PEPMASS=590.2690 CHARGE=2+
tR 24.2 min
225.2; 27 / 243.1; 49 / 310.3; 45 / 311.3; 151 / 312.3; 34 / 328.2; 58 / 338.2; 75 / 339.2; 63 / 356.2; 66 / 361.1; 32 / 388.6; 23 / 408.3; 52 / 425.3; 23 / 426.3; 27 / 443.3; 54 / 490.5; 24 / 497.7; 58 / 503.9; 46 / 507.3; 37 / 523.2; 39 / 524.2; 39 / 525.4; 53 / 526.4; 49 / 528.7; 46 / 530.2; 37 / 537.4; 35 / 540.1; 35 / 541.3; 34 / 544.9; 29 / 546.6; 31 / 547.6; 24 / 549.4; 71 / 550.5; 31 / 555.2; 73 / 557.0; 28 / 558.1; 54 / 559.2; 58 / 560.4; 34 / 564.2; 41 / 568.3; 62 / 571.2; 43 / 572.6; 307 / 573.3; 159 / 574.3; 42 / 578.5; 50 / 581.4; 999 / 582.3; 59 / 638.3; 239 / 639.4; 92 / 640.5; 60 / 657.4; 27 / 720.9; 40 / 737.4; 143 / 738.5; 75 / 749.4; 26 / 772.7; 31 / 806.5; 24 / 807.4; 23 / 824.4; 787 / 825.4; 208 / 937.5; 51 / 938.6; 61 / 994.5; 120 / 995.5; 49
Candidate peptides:
1. ANGISVDDNM[+15.9949]K: firm
Chemical formula: C46H78N14O20S
Intensity explained: 58%
Bond coverage: 7 of 10
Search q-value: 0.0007
Protein match: Permease (codB_1, A0A031WHY1)
Protein positions: 182-192
Stretches of unproven order: A1-N2, N9-K11
Assignments: 408.3 = y3, 523.2 = y4, 638.3 = y5, 737.4 = y6, 824.4 = y7, 937.5 = y8, 994.5 = y9, 243.1 = b3, 356.2 = b4, 443.3 = b5, 657.4 = b7, 806.5 = y7-H2O, 225.2 = b3-H2O, 338.2 = b4-H2O, 425.3 = b5-H2O, 426.3 = b5-NH3, 525.4 = b6-NH3, 328.2 = a4, 581.4 = prec-H2O^2, 738.5 = y6 M+1, 825.4 = y7 M+1, 995.5 = y9 M+1

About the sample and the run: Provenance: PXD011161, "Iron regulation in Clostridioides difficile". The biological material was derived from Clostridioides difficile 050-P50-2011. Sample details: material: cells (cytoplasmic proteome); genotype: wild type; treatment: high iron; dose: 15 µM iron; time: exponential growth phase; medium: Clostridium difficile minimal medium (CDMM). Proteins were digested with trypsin. Tandem mass spectra were obtained on LTQ Orbitrap Elite by means of CID fragmentation. Fragment tolerance: 0.5 m/z.